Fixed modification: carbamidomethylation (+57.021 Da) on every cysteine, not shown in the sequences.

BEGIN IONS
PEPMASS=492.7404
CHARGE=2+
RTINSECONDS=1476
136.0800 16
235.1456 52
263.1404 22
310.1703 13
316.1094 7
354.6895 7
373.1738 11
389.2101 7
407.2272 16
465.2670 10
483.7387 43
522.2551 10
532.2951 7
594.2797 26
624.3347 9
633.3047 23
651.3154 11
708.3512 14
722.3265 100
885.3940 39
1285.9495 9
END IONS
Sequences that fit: {"VYAEDPYK": "confident"}
Chemical formula: C46H65N9O15
Calculated mass: 983.4600 Da
Protein's organism: Mus musculus
Fragment assignments: 310.1703 y2 | 407.2272 y3 | 522.2551 y4 | 722.3265 y6 | 885.3940 y7 | 263.1404 b2 | 235.1456 a2 | 483.7387 precursor-H2O 2+

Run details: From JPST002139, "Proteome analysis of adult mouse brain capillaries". Sample species: Mus musculus. Conditions of this sample: time: adult. Digestion protease: trypsin. Instrument | TripleTOF 5600.